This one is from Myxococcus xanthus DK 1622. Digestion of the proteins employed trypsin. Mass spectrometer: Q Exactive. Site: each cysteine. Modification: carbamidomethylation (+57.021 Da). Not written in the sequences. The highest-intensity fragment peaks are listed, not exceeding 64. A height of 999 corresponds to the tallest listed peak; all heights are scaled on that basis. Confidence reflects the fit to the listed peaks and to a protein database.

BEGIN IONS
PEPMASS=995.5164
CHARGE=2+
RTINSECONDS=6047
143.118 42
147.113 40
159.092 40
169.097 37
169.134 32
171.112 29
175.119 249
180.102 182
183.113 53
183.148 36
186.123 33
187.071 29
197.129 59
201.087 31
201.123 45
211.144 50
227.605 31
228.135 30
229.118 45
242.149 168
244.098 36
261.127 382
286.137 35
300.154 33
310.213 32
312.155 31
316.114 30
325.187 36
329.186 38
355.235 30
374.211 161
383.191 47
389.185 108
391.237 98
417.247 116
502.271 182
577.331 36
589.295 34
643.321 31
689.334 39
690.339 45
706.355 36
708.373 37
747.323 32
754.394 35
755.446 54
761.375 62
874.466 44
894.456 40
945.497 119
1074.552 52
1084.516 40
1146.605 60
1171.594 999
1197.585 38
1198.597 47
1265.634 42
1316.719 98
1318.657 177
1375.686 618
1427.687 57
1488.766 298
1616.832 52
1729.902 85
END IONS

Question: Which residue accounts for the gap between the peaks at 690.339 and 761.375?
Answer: The spacing comes out at 71.036. That corresponds to alanine (A), residue mass 71.037.

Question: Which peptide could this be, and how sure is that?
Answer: LM[+15.9949]LQLGFPEALATGDLER
Confidence in the match: near certain

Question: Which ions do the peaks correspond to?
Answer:
143.118 int LG-CO
171.112 int LG
175.119 y1
197.129 b2-CH4SO
201.087 int EA
201.123 int DL-CO
229.118 int DL
242.149 int LQ
261.127 b2
286.137 int GDL
310.213 b3-CH4SO
355.235 int LQL
374.211 b3
389.185 int M[+15.9949]LQ
417.247 y3
502.271 b4
589.295 y5
690.339 y6
755.446 b7-CH4SO
761.375 y7
874.466 y8
945.497 y9
1074.552 y10
1171.594 y11
1318.657 y12
1375.686 y13
1488.766 y14
1616.832 y15
1729.902 y16

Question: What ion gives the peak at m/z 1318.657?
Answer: The peak at m/z 1318.657 is assigned to y12, which represents the last 12 residues (FPEALATGDLER), charge 1+.

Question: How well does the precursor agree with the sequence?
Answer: Computed m/z 995.5193, giving -2.9 ppm error.

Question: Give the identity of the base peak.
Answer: m/z 1171.594, ion y11, the last 11 residues (PEALATGDLER), charge 1+.

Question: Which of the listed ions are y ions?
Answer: y1, y3, y5, y6, y7, y8, y9, y10, y11, y12, y13, y14, y15 and y16.